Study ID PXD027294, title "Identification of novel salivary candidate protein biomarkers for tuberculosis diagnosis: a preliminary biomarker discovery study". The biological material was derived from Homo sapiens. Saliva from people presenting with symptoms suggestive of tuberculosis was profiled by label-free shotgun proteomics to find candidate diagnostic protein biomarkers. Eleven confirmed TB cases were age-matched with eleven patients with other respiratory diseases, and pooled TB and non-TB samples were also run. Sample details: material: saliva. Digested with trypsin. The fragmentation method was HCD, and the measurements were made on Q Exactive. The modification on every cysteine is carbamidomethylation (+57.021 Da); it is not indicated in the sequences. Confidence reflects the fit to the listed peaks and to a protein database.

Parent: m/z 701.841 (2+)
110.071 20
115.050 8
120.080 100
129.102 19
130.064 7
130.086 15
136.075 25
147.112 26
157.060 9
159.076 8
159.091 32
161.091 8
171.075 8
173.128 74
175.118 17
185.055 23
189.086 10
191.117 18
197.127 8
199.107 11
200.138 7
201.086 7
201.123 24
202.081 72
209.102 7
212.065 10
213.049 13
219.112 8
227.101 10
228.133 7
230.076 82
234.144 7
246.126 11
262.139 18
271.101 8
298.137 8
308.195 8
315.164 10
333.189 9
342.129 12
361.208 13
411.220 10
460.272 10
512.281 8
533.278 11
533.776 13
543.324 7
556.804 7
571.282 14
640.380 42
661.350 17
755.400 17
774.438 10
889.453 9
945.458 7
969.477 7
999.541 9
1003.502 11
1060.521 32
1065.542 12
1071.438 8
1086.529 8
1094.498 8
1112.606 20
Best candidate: DNLGNDLSNVVDK, near certain, 99%
Chemical formula: C57H95N17O24 | Bond coverage: 10 of 12 | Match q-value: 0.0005 | Taxon: Homo sapiens | Order taken from the database: D1-N2, S8-N9
Annotation:
129.102: y1-H2O
130.086: y1-NH3
147.112: y1
202.081: a2
212.065: b2-H2O
213.049: b2-NH3
230.076: b2
262.139: y2
315.164: a3
361.208: y3
460.272: y4
661.350: y6
774.438: y7
889.453: y8
1003.502: y9
1060.521: y10